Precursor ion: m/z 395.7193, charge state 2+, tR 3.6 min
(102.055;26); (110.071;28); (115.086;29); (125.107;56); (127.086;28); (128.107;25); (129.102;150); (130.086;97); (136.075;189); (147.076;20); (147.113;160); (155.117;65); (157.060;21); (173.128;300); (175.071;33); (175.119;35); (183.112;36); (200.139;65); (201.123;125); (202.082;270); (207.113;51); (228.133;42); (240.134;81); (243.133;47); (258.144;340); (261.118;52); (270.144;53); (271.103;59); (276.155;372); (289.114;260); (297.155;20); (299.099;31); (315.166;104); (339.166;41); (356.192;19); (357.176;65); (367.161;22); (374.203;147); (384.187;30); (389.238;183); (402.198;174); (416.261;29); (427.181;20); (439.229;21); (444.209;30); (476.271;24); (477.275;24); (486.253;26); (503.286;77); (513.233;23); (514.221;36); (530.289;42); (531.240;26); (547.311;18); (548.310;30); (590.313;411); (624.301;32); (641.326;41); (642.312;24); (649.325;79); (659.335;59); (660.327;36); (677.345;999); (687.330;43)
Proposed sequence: LSSNIEK 85%; alternatively ISSNLEK 15%
Leucine and isoleucine cannot be told apart here.
Molecular formula: C33H59N9O13; Calculated mass: 789.4232 Da; Precursor mass error: +1.0 ppm; Backbone bonds with an ion: 6 of 6; Precursor neutral mass: 789.424 Da; Residues whose order the peaks leave open: none
Ion assignments, taking the likeliest candidate:
* 147.113 = y1
* 276.155 = y2
* 389.238 = y3
* 503.286 = y4
* 590.313 = y5
* 677.345 = y6
* 201.123 = b2
* 402.198 = b4
* 129.102 = y1-H2O
* 130.086 = y1-NH3
* 258.144 = y2-H2O
* 486.253 = y4-NH3
* 659.335 = y6-H2O
* 183.112 = b2-H2O
* 270.144 = b3-H2O
* 384.187 = b4-H2O
* 173.128 = a2
* 374.203 = a4
* 147.076 = SS-CO internal
* 157.060 = SS-H2O internal
* 175.071 = SS internal
* 200.139 = NI-CO internal
* 202.082 = SN internal
* 228.133 = NI internal
* 243.133 = IE internal
* 271.103 = SSN-H2O internal
* 289.114 = SSN internal
* 297.155 = SNI-H2O internal
* 315.166 = SNI internal
* 339.166 = NIE-H2O internal
* 357.176 = NIE internal
* 444.209 = SNIE internal
* 102.055 = imm. E

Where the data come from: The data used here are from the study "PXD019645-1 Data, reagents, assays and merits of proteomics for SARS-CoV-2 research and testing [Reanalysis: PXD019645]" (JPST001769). The proteins were cleaved with trypsin. Spectra from Orbitrap Fusion Lumos.